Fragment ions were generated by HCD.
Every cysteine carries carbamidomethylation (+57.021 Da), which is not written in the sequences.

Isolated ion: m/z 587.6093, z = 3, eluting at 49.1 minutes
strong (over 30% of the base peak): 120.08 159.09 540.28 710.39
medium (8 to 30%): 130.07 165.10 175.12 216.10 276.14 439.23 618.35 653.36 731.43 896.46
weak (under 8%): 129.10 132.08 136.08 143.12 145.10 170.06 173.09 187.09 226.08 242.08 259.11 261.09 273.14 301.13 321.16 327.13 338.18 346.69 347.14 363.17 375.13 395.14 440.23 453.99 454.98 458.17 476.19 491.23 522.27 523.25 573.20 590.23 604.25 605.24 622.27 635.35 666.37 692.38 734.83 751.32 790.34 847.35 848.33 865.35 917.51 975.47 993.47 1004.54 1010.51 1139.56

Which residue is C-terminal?
R = arginine.

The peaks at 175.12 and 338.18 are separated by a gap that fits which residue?
The two peaks differ by 163.06; this matches tyrosine (Y), residue mass 163.06.

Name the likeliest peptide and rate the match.
FQSGAMENWGLTTYR [very strong]

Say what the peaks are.
mz,ion
175.12,y1
338.18,y2
439.23,y3
540.28,y4
653.36,y5
710.39,y6
896.46,y7
1010.51,y8
1139.56,y9
276.14,b2
363.17,b3
491.23,b5
622.27,b6
751.32,b7
865.35,b8
321.16,y2-NH3
522.27,y4-H2O
523.25,y4-NH3
635.35,y5-H2O
692.38,y6-H2O
346.69,y6-H2O²⁺
440.23,y7-NH3²⁺
734.83,y13-NH3²⁺
259.11,b2-NH3
604.25,b6-H2O
605.24,b6-NH3
847.35,b8-H2O
848.33,b8-NH3
216.10,int. QS
261.09,int. ME
273.14,int. NW-CO
301.13,int. NW
347.14,int. SGAM
375.13,int. MEN
120.08,imm(F)
136.08,imm(Y)
159.09,imm(W)

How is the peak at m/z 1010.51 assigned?
The peak at m/z 1010.51 is assigned to y8, which represents the last 8 residues (NWGLTTYR), charge 1+.

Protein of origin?
Endoplasmic reticulum aminopeptidase 1 (ERAP1, Q9NZ08), residues 314 to 328.

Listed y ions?
y1, y2, y3, y4, y5, y6, y7, y8 and y9.